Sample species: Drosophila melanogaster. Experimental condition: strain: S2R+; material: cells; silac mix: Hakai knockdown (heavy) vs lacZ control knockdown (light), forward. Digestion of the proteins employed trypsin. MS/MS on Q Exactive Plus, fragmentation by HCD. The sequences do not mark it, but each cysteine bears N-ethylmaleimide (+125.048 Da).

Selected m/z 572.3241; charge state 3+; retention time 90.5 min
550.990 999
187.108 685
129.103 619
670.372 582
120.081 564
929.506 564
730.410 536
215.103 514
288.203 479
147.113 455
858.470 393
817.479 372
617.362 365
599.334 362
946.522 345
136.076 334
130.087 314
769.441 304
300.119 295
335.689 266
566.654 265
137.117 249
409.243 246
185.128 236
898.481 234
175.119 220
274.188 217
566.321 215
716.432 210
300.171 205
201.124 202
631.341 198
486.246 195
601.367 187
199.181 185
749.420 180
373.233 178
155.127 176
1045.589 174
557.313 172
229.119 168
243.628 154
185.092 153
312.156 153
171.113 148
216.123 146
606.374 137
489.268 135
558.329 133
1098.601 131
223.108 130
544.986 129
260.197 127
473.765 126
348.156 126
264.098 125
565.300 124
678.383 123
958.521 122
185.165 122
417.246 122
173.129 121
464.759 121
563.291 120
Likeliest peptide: [Acetyl]-RGVMLAVETVKDNLK - 0.55
Assigned peaks:
550.990 999 (n/a)
187.108 685 (n/a)
129.103 619 (y1-H2O)
670.372 582 (b6)
120.081 564 (n/a)
929.506 564 (n/a)
730.410 536 (y13(2+))
215.103 514 (n/a)
288.203 479 (n/a)
147.113 455 (y1)
858.470 393 (n/a)
817.479 372 (y7)
617.362 365 (y5)
599.334 362 (b5)
946.522 345 (y8)
136.076 334 (n/a)
130.087 314 (y1-NH3)
769.441 304 (b7)
300.119 295 (n/a)
335.689 266 (b6(2+))
566.654 265 (prec-H2O(3+) iso1)
137.117 249 (n/a)
409.243 246 (y7(2+))
185.128 236 (internal LA)
898.481 234 (b8)
175.119 220 (n/a)
274.188 217 (n/a)
566.321 215 (prec-H2O(3+))
716.432 210 (y6)
300.171 205 (b5(2+))
201.124 202 (internal TV)
631.341 198 (n/a)
486.246 195 (b4)
601.367 187 (n/a)
199.181 185 (n/a)
749.420 180 (n/a)
373.233 178 (n/a)
155.127 176 (n/a)
1045.589 174 (y9)
557.313 172 (n/a)
229.119 168 (internal VE)
243.628 154 (b4(2+))
185.092 153 (n/a)
312.156 153 (n/a)
171.113 148 (internal AV)
216.123 146 (n/a)
606.374 137 (n/a)
489.268 135 (y4)
558.329 133 (n/a)
1098.601 131 (b10)
223.108 130 (n/a)
544.986 129 (n/a)
260.197 127 (y2)
473.765 126 (y8(2+))
348.156 126 (n/a)
264.098 125 (n/a)
565.300 124 (n/a)
678.383 123 (n/a)
958.521 122 (n/a)
185.165 122 (n/a)
417.246 122 (n/a)
173.129 121 (internal TV-CO)
464.759 121 (y8-H2O(2+))
563.291 120 (n/a)